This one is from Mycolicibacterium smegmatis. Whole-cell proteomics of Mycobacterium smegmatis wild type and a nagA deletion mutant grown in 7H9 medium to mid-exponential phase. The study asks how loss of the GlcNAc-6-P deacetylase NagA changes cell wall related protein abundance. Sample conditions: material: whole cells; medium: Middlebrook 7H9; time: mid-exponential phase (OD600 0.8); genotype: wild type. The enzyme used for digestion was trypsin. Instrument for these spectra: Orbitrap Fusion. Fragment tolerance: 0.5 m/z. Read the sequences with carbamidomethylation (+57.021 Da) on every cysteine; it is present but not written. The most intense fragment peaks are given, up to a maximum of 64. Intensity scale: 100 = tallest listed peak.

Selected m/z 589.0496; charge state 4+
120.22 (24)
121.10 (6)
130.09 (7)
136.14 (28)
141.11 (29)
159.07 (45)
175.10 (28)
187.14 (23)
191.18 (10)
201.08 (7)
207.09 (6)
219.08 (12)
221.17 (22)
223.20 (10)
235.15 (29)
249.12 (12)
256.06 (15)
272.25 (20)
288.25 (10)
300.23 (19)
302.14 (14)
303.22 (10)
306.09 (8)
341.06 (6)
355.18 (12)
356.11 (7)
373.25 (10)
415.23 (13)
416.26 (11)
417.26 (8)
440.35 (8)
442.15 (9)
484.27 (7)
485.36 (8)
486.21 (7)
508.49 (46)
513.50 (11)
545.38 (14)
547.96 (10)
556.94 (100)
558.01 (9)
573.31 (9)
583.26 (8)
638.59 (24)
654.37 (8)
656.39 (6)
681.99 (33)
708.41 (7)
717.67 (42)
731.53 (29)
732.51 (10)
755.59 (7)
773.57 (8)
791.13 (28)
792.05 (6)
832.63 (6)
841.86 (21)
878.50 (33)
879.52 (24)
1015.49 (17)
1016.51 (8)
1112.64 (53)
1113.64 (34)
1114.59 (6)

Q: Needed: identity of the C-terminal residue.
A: Arginine (R)

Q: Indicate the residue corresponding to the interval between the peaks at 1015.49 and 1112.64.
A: The gap comes to 97.15. The residue that fits is proline (P), residue mass 97.05.

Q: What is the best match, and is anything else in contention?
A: LWDASVTFASYPHFWELKR [secure, 99%]

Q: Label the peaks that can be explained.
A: 556.94 y8^2+; 1112.64 y8; 508.49 y7^2+; 159.07 W immonium; 717.67 y11^2+; 1113.64 y8 iso1; 878.50 y6; 681.99 y10^2+; 731.53 y5; 791.13 y12^2+; 175.10 y1; 136.14 Y immonium; 120.22 F immonium; 879.52 y6 iso1; 638.59 y9^2+; 841.86 y13^2+; 272.25 a2; 300.23 b2; 1015.49 y7; 545.38 y4; 415.23 b3; 303.22 y2; 732.51 y5 iso1; 573.31 b5; 773.57 b7; 654.37 b6-H2O; 1016.51 y7 iso1; 708.41 y11-H2O^2+; 832.63 y13-H2O^2+